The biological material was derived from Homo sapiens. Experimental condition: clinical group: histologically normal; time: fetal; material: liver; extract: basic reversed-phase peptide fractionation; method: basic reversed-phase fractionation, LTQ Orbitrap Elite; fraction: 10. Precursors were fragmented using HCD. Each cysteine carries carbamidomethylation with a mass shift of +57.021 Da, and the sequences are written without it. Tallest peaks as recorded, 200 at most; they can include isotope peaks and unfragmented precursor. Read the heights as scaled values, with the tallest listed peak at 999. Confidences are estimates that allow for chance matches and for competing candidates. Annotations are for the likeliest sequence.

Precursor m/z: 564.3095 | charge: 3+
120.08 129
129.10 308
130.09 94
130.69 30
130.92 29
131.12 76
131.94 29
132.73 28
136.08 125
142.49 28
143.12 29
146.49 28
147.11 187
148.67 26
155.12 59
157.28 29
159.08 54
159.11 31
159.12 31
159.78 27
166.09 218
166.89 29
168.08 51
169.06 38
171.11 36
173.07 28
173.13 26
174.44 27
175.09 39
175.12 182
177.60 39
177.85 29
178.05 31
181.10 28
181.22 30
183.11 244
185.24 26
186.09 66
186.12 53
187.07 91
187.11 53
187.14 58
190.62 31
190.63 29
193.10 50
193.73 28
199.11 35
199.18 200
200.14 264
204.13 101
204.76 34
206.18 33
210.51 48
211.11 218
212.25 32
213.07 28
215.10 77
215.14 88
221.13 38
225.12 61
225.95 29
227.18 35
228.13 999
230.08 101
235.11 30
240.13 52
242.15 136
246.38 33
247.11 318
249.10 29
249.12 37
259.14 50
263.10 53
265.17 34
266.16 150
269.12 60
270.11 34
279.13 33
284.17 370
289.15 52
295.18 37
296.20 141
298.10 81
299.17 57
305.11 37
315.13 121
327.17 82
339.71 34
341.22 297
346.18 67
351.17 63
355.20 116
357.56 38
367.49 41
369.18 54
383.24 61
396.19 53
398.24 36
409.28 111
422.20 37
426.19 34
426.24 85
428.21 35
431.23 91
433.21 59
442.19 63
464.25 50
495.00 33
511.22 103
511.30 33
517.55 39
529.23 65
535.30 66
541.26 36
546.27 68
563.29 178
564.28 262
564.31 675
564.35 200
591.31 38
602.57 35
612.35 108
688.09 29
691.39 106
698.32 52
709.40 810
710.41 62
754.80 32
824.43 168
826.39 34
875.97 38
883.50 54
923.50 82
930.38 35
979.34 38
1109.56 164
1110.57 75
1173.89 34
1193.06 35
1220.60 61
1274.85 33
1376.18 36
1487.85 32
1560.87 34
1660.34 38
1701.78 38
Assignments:
129.10  y1-H2O
130.09  y1-NH3
147.11  y1
159.08  int. GE-CO
169.06  int. GE-H2O
171.11  int. PT-CO
181.10  int. PT-H2O
186.09  int. QG
187.07  int. GE
187.11  int. VD-CO
199.11  int. PT
199.18  int. II-CO
200.14  a2
211.11  b2-NH3
215.10  int. VD
227.18  int. II
228.13  b2
242.15  int. IQ
266.16  y2-H2O
284.17  y2
299.17  int. IQG
315.13  int. QGE
327.17  int. PTQ
341.22  b3
355.20  y6²⁺
383.24  y3
426.24  int. PTQV
428.21  int. IQGE
442.19  int. DPTQ
511.30  y4
563.29  int. PTQVH
612.35  y5
691.39  y6-H2O
709.40  y6
710.41  y6 M+1
824.43  y7
923.50  y8
1109.56  y10
1110.57  y10 M+1
1220.60  y11-NH3
Candidate: LNIIQGEVDPTQVHK
Est. probability: 99%
Modifications: none; Precursor mass error: +1.0 ppm; Intensity explained: 48%; Bonds covered: 11 of 14; Precursor neutral mass: 1689.907 Da